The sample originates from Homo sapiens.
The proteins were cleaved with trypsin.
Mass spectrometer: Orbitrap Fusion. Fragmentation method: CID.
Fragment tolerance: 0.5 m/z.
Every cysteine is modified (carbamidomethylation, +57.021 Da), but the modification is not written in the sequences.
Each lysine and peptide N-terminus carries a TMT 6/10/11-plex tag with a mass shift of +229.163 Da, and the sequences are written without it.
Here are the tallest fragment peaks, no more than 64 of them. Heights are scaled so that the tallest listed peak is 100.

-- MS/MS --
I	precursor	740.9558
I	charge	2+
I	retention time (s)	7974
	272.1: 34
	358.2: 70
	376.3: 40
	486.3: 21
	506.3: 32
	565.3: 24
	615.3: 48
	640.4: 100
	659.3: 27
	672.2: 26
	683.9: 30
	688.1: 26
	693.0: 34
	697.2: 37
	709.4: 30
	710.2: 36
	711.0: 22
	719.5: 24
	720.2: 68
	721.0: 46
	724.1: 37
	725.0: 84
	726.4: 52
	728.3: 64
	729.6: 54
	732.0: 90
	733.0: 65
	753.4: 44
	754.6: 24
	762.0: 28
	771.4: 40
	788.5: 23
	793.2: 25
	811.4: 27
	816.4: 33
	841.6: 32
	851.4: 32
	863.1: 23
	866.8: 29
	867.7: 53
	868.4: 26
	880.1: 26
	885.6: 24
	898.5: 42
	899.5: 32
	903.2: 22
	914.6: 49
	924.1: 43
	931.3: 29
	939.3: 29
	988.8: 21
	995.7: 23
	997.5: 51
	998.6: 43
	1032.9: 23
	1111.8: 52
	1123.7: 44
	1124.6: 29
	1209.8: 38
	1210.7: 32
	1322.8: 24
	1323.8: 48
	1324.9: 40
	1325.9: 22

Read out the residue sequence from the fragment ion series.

Precursor at m/z 740.9558 and 2+, hence neutral mass 1479.897 Da.

The y series is read from the C-terminus and starts from water plus a proton (19.018):
y2 272.1: +253.1 = a gap that fits P + R (order open)
y? 640.4: +368.3 = an unresolved gap
y? 753.4: +113.0 = L/I
y? 995.7: +242.3 = a gap that fits E + L/I, or N + Q (order open)
y? 1123.7: +128.0 = Q
How far from the last y ion to MH+? 357.2 = Q with the terminal +229.16

b-ion ladder, read starting at the N-terminus, from a single proton (1.007):
b1 358.2: +357.2 = Q with the terminal +229.16
b2 486.3: +128.1 = Q
b3 615.3: +129.0 = E
b4 728.3: +113.0 = L/I
b5 841.6: +113.3 = L/I
b6 898.5: +56.9 = G
b7 997.5: +99.0 = V
b9 1209.8: +212.3 = a gap that fits D + P, or L/I + V (order open)
Between the last b ion and the whole peptide (MH+ - H2O): 253.1 = a gap that fits P + R (order open)

Partial sequence: QQELLGV(212.3 Da)(253.1 Da). Read L as L or I.

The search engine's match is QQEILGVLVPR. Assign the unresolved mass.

212.3: LV, 212.152 by calculation
253.1: PR, 253.154 by calculation
Calculated mass 1479.898 Da; observed 1479.897 Da.

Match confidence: very high, 99%
Ions assigned:
- 272.1: y2
- 358.2: b1
- 486.3: b2
- 565.3: y5-18
- 615.3: b3
- 640.4: y6
- 728.3: b4
- 732.0: parent-18^2+
- 753.4: y7
- 841.6: b5
- 898.5: b6
- 995.7: y9
- 997.5: b7
- 1123.7: y10
- 1124.6: y10 isotope
- 1209.8: b9
- 1210.7: b9 isotope